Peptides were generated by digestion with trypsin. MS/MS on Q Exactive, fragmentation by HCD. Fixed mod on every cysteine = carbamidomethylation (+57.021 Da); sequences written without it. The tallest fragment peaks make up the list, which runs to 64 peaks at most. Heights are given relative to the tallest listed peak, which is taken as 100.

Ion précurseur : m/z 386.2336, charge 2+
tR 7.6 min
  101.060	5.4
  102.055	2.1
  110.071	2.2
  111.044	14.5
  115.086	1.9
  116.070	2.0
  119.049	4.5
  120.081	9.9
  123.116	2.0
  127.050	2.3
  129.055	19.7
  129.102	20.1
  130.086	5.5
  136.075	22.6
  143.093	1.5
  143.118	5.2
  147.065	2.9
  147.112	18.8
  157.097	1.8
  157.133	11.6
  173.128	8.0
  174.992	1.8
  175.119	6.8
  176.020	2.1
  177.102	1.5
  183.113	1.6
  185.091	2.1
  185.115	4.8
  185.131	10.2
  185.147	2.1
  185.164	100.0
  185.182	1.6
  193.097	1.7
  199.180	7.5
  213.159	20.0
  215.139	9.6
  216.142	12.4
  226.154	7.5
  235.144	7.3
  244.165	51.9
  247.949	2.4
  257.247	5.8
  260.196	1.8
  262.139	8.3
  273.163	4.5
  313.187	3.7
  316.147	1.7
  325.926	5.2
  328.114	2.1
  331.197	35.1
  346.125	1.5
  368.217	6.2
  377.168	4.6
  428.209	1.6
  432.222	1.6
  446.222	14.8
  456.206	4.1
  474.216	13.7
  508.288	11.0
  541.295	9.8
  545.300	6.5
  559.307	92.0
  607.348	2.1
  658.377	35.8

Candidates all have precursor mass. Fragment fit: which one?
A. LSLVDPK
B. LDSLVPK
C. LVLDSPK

It's C: LVLDSPK.

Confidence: 99%
Fragment annotation: y1-H2O = 129.102; y1-NH3 = 130.086; y1 = 147.112; int. SP-CO = 157.097; int. SP = 185.091; a2 = 185.164; b2 = 213.159; y2-H2O = 226.154; y2 = 244.165; y3-H2O = 313.187; int. LDS = 316.147; y3 = 331.197; y4-H2O = 428.209; y4 = 446.222; y5-H2O = 541.295; y5 = 559.307; b6-H2O = 607.348; y6 = 658.377